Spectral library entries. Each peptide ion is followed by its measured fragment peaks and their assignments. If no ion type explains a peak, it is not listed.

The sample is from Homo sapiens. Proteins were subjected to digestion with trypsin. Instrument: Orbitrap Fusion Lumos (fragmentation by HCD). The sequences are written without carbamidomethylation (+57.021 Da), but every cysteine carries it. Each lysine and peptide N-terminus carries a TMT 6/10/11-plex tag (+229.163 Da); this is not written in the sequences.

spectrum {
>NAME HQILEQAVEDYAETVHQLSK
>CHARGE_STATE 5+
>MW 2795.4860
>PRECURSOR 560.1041
1) 110.070=15.05 (imm H)
2) 136.075=50.93 (imm Y)
3) 230.169=16.92 (tag ion)
4) 248.146=9.25 (b2++)
5) 266.123=9.33 (internal HQ)
6) 304.689=26.66 (b3++)
7) 361.232=27.51 (b4++)
8) 367.228=10.10 (b1)
9) 376.275=28.47 (y1)
10) 421.258=35.96 (y5++)
11) 425.753=48.14 (b5++)
12) 463.308=43.19 (y2)
13) 489.782=100.00 (b6++)
14) 495.288=21.24 (b2)
15) 521.316=12.40 (y7++)
16) 525.301=75.78 (b7++)
17) 576.392=43.99 (y3)
18) 585.839=19.75 (y8++)
19) 608.373=35.03 (b3)
20) 621.357=27.91 (y9++)
21) 696.871=9.24 (b10++)
22) 697.372=9.79 (b10++ M+1)
23) 702.890=13.35 (y10++)
24) 704.450=41.21 (y4)
25) 721.458=22.68 (b4)
26) 760.403=13.40 (y11++)
27) 815.919=8.03 (y12-H2O++)
28) 824.924=13.05 (y12++)
29) 825.426=18.74 (y12++ M+1)
30) 841.511=32.20 (y5)
31) 850.500=29.88 (b5)
32) 978.556=8.24 (b6)
}
P(correct): 0.99

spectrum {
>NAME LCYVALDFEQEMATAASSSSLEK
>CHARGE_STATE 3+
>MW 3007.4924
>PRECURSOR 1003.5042
1) 120.080=32.41 (imm F)
2) 230.169=32.38 (tag ion)
3) 258.108=54.07 (internal EQ)
4) 277.121=21.73 (internal FE)
5) 376.276=58.50 (y1)
6) 505.317=72.15 (y2)
7) 618.407=33.39 (y3)
8) 666.348=22.17 (b3)
9) 705.433=47.01 (y4)
10) 765.414=87.43 (b4)
11) 792.469=63.83 (y5)
12) 836.452=78.37 (b5)
13) 879.499=56.62 (y6)
14) 949.535=83.43 (b6)
15) 966.533=69.25 (y7)
16) 1037.567=44.95 (y8)
17) 1064.561=100.00 (b7)
18) 1108.608=20.83 (y9)
19) 1209.653=25.54 (y10)
20) 1211.640=49.85 (b8)
21) 1340.666=54.99 (b9)
22) 1341.679=58.90 (b9 M+1)
}
P(correct): 0.99